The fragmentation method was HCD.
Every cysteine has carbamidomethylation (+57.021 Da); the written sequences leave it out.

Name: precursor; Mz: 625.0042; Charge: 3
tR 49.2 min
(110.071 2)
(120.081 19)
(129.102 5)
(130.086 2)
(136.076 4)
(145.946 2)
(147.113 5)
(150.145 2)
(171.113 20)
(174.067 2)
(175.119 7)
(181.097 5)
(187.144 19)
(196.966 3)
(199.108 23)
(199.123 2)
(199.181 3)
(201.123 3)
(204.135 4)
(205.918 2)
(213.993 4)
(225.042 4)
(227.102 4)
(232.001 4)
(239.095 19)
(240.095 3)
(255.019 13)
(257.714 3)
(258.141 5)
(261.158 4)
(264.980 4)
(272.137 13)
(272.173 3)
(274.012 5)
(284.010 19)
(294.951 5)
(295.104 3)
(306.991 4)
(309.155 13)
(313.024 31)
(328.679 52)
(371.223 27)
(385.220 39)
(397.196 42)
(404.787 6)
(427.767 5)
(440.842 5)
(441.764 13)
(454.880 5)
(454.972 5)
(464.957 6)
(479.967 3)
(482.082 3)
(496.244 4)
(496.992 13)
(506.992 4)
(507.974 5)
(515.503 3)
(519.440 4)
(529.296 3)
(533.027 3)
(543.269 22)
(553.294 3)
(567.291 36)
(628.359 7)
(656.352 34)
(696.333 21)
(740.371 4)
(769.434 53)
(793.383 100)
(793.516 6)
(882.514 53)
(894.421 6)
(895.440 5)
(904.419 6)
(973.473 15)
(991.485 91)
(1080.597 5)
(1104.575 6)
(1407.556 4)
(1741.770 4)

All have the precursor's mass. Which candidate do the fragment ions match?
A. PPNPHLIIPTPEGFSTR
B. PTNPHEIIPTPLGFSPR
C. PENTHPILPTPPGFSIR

It's A: PPNPHLIIPTPEGFSTR. The number of matched b and y ions is 18 for A, 3 for B and 2 for C.

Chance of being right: 0.99
Labelled peaks: 110.071: immonium H, 120.081: immonium F, 171.113: int(PT-CO), 175.119: y(1), 181.097: int(PT-H2O), 199.108: int(PT), 227.102: int(PE), 272.137: b(5)^2, 309.155: b(3), 328.679: b(6)^2, 385.220: b(7)^2, 397.196: y(7)^2, 441.764: b(8)^2, 496.244: y(9)^2, 543.269: b(5), 567.291: y(5), 628.359: a(6), 656.352: b(6), 696.333: y(6), 769.434: b(7), 793.383: y(7), 882.514: b(8), 894.421: y(8), 973.473: y(9)-H2O, 991.485: y(9), 1104.575: y(10)